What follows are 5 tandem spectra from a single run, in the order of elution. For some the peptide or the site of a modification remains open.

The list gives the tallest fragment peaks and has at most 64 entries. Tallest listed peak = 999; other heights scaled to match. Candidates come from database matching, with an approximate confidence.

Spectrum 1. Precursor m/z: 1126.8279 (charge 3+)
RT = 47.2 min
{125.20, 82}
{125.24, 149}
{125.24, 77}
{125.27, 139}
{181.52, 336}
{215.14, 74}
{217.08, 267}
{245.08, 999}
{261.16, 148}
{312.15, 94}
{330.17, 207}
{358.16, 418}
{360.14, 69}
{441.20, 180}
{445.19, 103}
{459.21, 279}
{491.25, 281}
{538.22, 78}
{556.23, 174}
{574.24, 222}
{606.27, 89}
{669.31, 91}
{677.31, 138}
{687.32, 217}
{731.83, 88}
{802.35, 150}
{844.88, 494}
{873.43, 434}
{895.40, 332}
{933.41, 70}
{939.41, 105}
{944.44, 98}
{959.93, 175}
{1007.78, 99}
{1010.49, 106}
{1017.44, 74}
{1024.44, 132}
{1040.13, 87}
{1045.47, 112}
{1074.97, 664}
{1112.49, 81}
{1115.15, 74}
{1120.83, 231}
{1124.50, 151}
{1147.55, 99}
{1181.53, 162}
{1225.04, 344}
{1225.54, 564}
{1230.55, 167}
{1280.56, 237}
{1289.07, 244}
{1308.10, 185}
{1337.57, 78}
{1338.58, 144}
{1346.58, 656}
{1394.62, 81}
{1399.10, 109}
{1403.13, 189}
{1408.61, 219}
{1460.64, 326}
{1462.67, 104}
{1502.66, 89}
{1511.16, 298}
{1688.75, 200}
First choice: DELTDLDQSNVTEETPEGEEHHPVADTENK (confidence 0.99)
Calculated monoisotopic mass: 3377.4655 Da
Mass error: -1.1 ppm
Intensity explained: 84%
Backbone bonds with an ion: 22 of 29
Protein's organism: Homo sapiens
Fragment matches:
{125.20, 82} <unassigned>
{125.24, 149} <unassigned>
{125.24, 77} <unassigned>
{125.27, 139} <unassigned>
{181.52, 336} <unassigned>
{215.14, 74} <internal-LT>
{217.08, 267} <a2>
{245.08, 999} <b2>
{261.16, 148} <y2>
{312.15, 94} <unassigned>
{330.17, 207} <a3>
{358.16, 418} <b3>
{360.14, 69} <internal-TEE>
{441.20, 180} <b4-H2O>
{445.19, 103} <internal-TDLD>
{459.21, 279} <b4>
{491.25, 281} <y4>
{538.22, 78} <unassigned>
{556.23, 174} <b5-H2O>
{574.24, 222} <b5>
{606.27, 89} <y5>
{669.31, 91} <b6-H2O>
{677.31, 138} <y6>
{687.32, 217} <b6>
{731.83, 88} <y13++>
{802.35, 150} <b7>
{844.88, 494} <y15++>
{873.43, 434} <y8>
{895.40, 332} <y16++>
{933.41, 70} <unassigned>
{939.41, 105} <unassigned>
{944.44, 98} <unassigned>
{959.93, 175} <y17++>
{1007.78, 99} <y27+++>
{1010.49, 106} <y9>
{1017.44, 74} <b9>
{1024.44, 132} <y18++>
{1040.13, 87} <unassigned>
{1045.47, 112} <y28+++>
{1074.97, 664} <y19++>
{1112.49, 81} <unassigned>
{1115.15, 74} <unassigned>
{1120.83, 231} <parent-H2O+++>
{1124.50, 151} <y20++>
{1147.55, 99} <y10>
{1181.53, 162} <y21++>
{1225.04, 344} <y22++>
{1225.54, 564} <y22++ isotope>
{1230.55, 167} <b11>
{1280.56, 237} <y23-NH3++>
{1289.07, 244} <y23++>
{1308.10, 185} <unassigned>
{1337.57, 78} <y24-H2O++>
{1338.58, 144} <unassigned>
{1346.58, 656} <y24++>
{1394.62, 81} <y25-NH3++>
{1399.10, 109} <unassigned>
{1403.13, 189} <y25++>
{1408.61, 219} <unassigned>
{1460.64, 326} <b13>
{1462.67, 104} <y13>
{1502.66, 89} <y27-NH3++>
{1511.16, 298} <y27++>
{1688.75, 200} <y15>

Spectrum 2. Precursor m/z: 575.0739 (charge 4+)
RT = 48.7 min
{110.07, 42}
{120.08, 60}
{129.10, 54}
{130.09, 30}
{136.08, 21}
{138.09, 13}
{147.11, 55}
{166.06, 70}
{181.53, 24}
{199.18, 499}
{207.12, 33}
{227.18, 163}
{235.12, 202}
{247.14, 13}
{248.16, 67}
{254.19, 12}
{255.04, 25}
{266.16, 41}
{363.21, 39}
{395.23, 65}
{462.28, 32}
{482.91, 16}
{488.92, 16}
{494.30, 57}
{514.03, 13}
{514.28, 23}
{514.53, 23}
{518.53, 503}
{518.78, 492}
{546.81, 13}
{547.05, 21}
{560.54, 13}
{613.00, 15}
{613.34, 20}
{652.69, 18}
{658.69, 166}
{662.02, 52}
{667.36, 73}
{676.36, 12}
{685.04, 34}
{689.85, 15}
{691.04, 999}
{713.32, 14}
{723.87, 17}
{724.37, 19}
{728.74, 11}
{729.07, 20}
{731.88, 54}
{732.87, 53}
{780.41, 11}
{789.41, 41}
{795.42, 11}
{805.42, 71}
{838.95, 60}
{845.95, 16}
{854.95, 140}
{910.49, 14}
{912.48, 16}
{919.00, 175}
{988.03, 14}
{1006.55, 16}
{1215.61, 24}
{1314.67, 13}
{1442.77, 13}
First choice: LLPHKVFEGNRPTNSIVFTK (confidence 0.99)
Calculated monoisotopic mass: 2296.2692 Da
Mass error: -1.2 ppm
Intensity explained: 86%
Backbone bonds with an ion: 14 of 19
Protein's organism: Homo sapiens
Fragment matches:
{110.07, 42} <immonium H>
{120.08, 60} <immonium F>
{129.10, 54} <y1-H2O>
{130.09, 30} <y1-NH3>
{136.08, 21} <unassigned>
{138.09, 13} <unassigned>
{147.11, 55} <y1>
{166.06, 70} <unassigned>
{181.53, 24} <unassigned>
{199.18, 499} <a2>
{207.12, 33} <internal-PH-CO>
{227.18, 163} <b2>
{235.12, 202} <internal-PH>
{247.14, 13} <internal-VF>
{248.16, 67} <y2>
{254.19, 12} <unassigned>
{255.04, 25} <unassigned>
{266.16, 41} <internal-HK>
{363.21, 39} <internal-PHK>
{395.23, 65} <y3>
{462.28, 32} <internal-PHKV>
{482.91, 16} <unassigned>
{488.92, 16} <unassigned>
{494.30, 57} <y4>
{514.03, 13} <unassigned>
{514.28, 23} <unassigned>
{514.53, 23} <unassigned>
{518.53, 503} <y18++++>
{518.78, 492} <y18++++ isotope>
{546.81, 13} <y19++++>
{547.05, 21} <y19++++ isotope>
{560.54, 13} <unassigned>
{613.00, 15} <y16+++>
{613.34, 20} <y16+++ isotope>
{652.69, 18} <unassigned>
{658.69, 166} <y17+++>
{662.02, 52} <unassigned>
{667.36, 73} <y12++>
{676.36, 12} <unassigned>
{685.04, 34} <unassigned>
{689.85, 15} <unassigned>
{691.04, 999} <y18+++>
{713.32, 14} <unassigned>
{723.87, 17} <unassigned>
{724.37, 19} <unassigned>
{728.74, 11} <y19+++>
{729.07, 20} <y19+++ isotope>
{731.88, 54} <y13++>
{732.87, 53} <unassigned>
{780.41, 11} <unassigned>
{789.41, 41} <unassigned>
{795.42, 11} <unassigned>
{805.42, 71} <y14++>
{838.95, 60} <unassigned>
{845.95, 16} <b15++>
{854.95, 140} <y15++>
{910.49, 14} <y16-NH3++>
{912.48, 16} <unassigned>
{919.00, 175} <y16++>
{988.03, 14} <unassigned>
{1006.55, 16} <y9>
{1215.61, 24} <unassigned>
{1314.67, 13} <unassigned>
{1442.77, 13} <unassigned>

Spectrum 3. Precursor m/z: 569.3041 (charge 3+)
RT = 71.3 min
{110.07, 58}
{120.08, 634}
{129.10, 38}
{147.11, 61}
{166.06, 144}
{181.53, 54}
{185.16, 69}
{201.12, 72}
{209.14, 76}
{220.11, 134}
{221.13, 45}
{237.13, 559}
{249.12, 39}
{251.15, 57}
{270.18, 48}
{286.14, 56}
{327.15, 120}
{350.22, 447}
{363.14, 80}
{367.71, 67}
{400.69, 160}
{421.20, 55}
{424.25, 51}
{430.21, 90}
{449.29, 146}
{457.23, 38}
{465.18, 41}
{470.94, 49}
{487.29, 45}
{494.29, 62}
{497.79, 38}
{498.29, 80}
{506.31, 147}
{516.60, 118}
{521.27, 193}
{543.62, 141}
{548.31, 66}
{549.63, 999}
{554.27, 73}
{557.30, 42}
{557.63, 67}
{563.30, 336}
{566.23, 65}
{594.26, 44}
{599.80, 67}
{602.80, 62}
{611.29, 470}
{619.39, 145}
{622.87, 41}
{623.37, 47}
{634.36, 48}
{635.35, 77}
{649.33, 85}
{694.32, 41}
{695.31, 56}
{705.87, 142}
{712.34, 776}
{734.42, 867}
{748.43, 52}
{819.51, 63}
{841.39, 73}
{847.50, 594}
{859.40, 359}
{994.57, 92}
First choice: LSSLNSQELTLSNATK (confidence 0.60) / something else (confidence 0.40)
Fragment matches:
{110.07, 58} <unassigned>
{120.08, 634} <unassigned>
{129.10, 38} <y1-H2O>
{147.11, 61} <y1>
{166.06, 144} <unassigned>
{181.53, 54} <unassigned>
{185.16, 69} <unassigned>
{201.12, 72} <b2>
{209.14, 76} <unassigned>
{220.11, 134} <unassigned>
{221.13, 45} <unassigned>
{237.13, 559} <unassigned>
{249.12, 39} <unassigned>
{251.15, 57} <unassigned>
{270.18, 48} <unassigned>
{286.14, 56} <unassigned>
{327.15, 120} <unassigned>
{350.22, 447} <unassigned>
{363.14, 80} <unassigned>
{367.71, 67} <y7++>
{400.69, 160} <unassigned>
{421.20, 55} <unassigned>
{424.25, 51} <y8++>
{430.21, 90} <unassigned>
{449.29, 146} <unassigned>
{457.23, 38} <unassigned>
{465.18, 41} <unassigned>
{470.94, 49} <unassigned>
{487.29, 45} <unassigned>
{494.29, 62} <unassigned>
{497.79, 38} <unassigned>
{498.29, 80} <unassigned>
{506.31, 147} <unassigned>
{516.60, 118} <unassigned>
{521.27, 193} <unassigned>
{543.62, 141} <unassigned>
{548.31, 66} <unassigned>
{549.63, 999} <unassigned>
{554.27, 73} <unassigned>
{557.30, 42} <unassigned>
{557.63, 67} <unassigned>
{563.30, 336} <parent-H2O+++>
{566.23, 65} <unassigned>
{594.26, 44} <unassigned>
{599.80, 67} <unassigned>
{602.80, 62} <unassigned>
{611.29, 470} <unassigned>
{619.39, 145} <unassigned>
{622.87, 41} <unassigned>
{623.37, 47} <unassigned>
{634.36, 48} <unassigned>
{635.35, 77} <unassigned>
{649.33, 85} <unassigned>
{694.32, 41} <unassigned>
{695.31, 56} <unassigned>
{705.87, 142} <unassigned>
{712.34, 776} <unassigned>
{734.42, 867} <y7>
{748.43, 52} <unassigned>
{819.51, 63} <unassigned>
{841.39, 73} <b8-H2O>
{847.50, 594} <y8>
{859.40, 359} <b8>
{994.57, 92} <unassigned>

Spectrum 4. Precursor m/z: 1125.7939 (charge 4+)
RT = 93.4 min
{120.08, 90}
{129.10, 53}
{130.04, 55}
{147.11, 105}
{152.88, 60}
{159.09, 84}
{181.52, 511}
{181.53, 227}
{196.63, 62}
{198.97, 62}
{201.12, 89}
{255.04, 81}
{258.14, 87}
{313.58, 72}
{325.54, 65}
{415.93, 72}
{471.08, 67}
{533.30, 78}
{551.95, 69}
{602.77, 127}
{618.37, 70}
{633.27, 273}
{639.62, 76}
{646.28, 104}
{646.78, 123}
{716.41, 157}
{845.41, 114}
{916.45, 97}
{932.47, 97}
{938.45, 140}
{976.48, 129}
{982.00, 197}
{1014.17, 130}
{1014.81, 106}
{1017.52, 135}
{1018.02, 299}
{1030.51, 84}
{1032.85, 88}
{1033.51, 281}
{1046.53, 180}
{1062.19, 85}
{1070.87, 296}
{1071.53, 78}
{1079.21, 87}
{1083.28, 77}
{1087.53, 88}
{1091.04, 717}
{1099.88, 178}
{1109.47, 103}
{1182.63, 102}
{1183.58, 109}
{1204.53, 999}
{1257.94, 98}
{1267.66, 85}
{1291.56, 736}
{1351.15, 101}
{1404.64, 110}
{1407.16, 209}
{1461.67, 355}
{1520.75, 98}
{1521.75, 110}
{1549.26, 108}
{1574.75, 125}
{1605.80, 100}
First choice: YIC(cam)PHAPVRPVTLNMNVAM(ox)PSWFDIIGLSPDSQEDESGIK (confidence 0.90)
Calculated monoisotopic mass: 4499.1600 Da
Mass error: -3.0 ppm
Intensity explained: 53%
Backbone bonds with an ion: 13 of 39
Protein's organism: Homo sapiens
Fragment matches:
{120.08, 90} <immonium F>
{129.10, 53} <y1-H2O>
{130.04, 55} <unassigned>
{147.11, 105} <y1>
{152.88, 60} <unassigned>
{159.09, 84} <immonium W>
{181.52, 511} <unassigned>
{181.53, 227} <unassigned>
{196.63, 62} <unassigned>
{198.97, 62} <unassigned>
{201.12, 89} <internal-VT>
{255.04, 81} <unassigned>
{258.14, 87} <y5-H2O++>
{313.58, 72} <unassigned>
{325.54, 65} <unassigned>
{415.93, 72} <unassigned>
{471.08, 67} <unassigned>
{533.30, 78} <y5>
{551.95, 69} <unassigned>
{602.77, 127} <y11++>
{618.37, 70} <unassigned>
{633.27, 273} <internal-PSWFD>
{639.62, 76} <unassigned>
{646.28, 104} <y12++>
{646.78, 123} <y12++ isotope>
{716.41, 157} <unassigned>
{845.41, 114} <unassigned>
{916.45, 97} <unassigned>
{932.47, 97} <b16++>
{938.45, 140} <b8>
{976.48, 129} <unassigned>
{982.00, 197} <b17++>
{1014.17, 130} <unassigned>
{1014.81, 106} <unassigned>
{1017.52, 135} <b18++>
{1018.02, 299} <b18++ isotope>
{1030.51, 84} <unassigned>
{1032.85, 88} <b27+++>
{1033.51, 281} <unassigned>
{1046.53, 180} <unassigned>
{1062.19, 85} <unassigned>
{1070.87, 296} <unassigned>
{1071.53, 78} <unassigned>
{1079.21, 87} <unassigned>
{1083.28, 77} <unassigned>
{1087.53, 88} <unassigned>
{1091.04, 717} <b19++>
{1099.88, 178} <unassigned>
{1109.47, 103} <unassigned>
{1182.63, 102} <unassigned>
{1183.58, 109} <unassigned>
{1204.53, 999} <y11>
{1257.94, 98} <unassigned>
{1267.66, 85} <unassigned>
{1291.56, 736} <y12>
{1351.15, 101} <unassigned>
{1404.64, 110} <y13>
{1407.16, 209} <b24++>
{1461.67, 355} <y14>
{1520.75, 98} <unassigned>
{1521.75, 110} <unassigned>
{1549.26, 108} <unassigned>
{1574.75, 125} <y15>
{1605.80, 100} <unassigned>

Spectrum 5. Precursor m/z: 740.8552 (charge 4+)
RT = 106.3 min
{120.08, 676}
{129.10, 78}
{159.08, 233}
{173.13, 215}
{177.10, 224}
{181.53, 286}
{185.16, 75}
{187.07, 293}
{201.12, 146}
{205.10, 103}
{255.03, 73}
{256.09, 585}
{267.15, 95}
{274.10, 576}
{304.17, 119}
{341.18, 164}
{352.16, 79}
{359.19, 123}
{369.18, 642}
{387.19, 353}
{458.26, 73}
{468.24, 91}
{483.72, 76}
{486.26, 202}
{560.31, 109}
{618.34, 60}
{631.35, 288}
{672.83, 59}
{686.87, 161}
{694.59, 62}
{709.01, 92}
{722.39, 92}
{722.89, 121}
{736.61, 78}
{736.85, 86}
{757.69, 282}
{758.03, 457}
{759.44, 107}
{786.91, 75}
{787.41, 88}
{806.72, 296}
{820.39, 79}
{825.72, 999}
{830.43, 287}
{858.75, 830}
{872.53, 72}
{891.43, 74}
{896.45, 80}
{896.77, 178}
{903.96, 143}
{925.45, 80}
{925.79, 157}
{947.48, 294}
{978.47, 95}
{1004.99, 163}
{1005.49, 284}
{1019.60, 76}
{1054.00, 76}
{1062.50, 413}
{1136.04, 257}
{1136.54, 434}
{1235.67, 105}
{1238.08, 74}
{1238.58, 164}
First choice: DASIVGFFDDSFSEAHSEFLKAASNLR (confidence 0.99)
Calculated monoisotopic mass: 2959.3988 Da
Mass error: -2.4 ppm
Intensity explained: 88%
Backbone bonds with an ion: 20 of 26
Protein's organism: Homo sapiens
Fragment matches:
{120.08, 676} <immonium F>
{129.10, 78} <unassigned>
{159.08, 233} <a2>
{173.13, 215} <internal-SI-CO>
{177.10, 224} <internal-GF-CO>
{181.53, 286} <unassigned>
{185.16, 75} <unassigned>
{187.07, 293} <b2>
{201.12, 146} <internal-SI>
{205.10, 103} <internal-GF>
{255.03, 73} <unassigned>
{256.09, 585} <b3-H2O>
{267.15, 95} <unassigned>
{274.10, 576} <b3>
{304.17, 119} <internal-VGF>
{341.18, 164} <unassigned>
{352.16, 79} <internal-GFF>
{359.19, 123} <a4>
{369.18, 642} <b4-H2O>
{387.19, 353} <b4>
{458.26, 73} <a5>
{468.24, 91} <b5-H2O>
{483.72, 76} <unassigned>
{486.26, 202} <b5>
{560.31, 109} <y5>
{618.34, 60} <y11++>
{631.35, 288} <y6>
{672.83, 59} <unassigned>
{686.87, 161} <y12++>
{694.59, 62} <unassigned>
{709.01, 92} <unassigned>
{722.39, 92} <y13++>
{722.89, 121} <y13++ isotope>
{736.61, 78} <unassigned>
{736.85, 86} <unassigned>
{757.69, 282} <y20+++>
{758.03, 457} <y20+++ isotope>
{759.44, 107} <y7>
{786.91, 75} <y14++>
{787.41, 88} <y14++ isotope>
{806.72, 296} <y21+++>
{820.39, 79} <unassigned>
{825.72, 999} <y22+++>
{830.43, 287} <y15++>
{858.75, 830} <y23+++>
{872.53, 72} <y8>
{891.43, 74} <unassigned>
{896.45, 80} <y24+++>
{896.77, 178} <unassigned>
{903.96, 143} <y16++>
{925.45, 80} <y25+++>
{925.79, 157} <y25+++ isotope>
{947.48, 294} <y17++>
{978.47, 95} <unassigned>
{1004.99, 163} <y18++>
{1005.49, 284} <y18++ isotope>
{1019.60, 76} <y9>
{1054.00, 76} <y19-NH3++>
{1062.50, 413} <y19++>
{1136.04, 257} <y20++>
{1136.54, 434} <y20++ isotope>
{1235.67, 105} <y11>
{1238.08, 74} <y22++>
{1238.58, 164} <y22++ isotope>

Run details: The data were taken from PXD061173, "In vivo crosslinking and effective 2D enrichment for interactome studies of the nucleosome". The sample material stems from Homo sapiens. The study improves an in vivo crosslinking mass spectrometry workflow using the azide-tagged crosslinker DSBSO, combining affinity enrichment on DBCO magnetic beads with size exclusion chromatography to map protein-protein interactions. Whole K562 cells or their nuclear extracts were crosslinked in replicates, and several SEC fractions per sample were analysed by LC-MS. K562 cells crosslinked with 2 mM DSBSO, FASP LysC/trypsin digestion, DBCO magnetic bead affinity enrichment, SEC fractionation; Aurora 25 cm C18 nanoLC, Orbitrap Eclipse with FAIMS, positive-mode DDA Top10 with stepped HCD. The sample: strain: K562; material: whole cells; treatment: in vivo crosslinking with DSBSO; dose: 2 mM DSBSO; extract: DBCO bead affinity enrichment of crosslinked peptides, size exclusion fractionation; fraction: SEC fraction 9. enzyme=trypsin. How were the spectra acquired? On Orbitrap Eclipse, using HCD.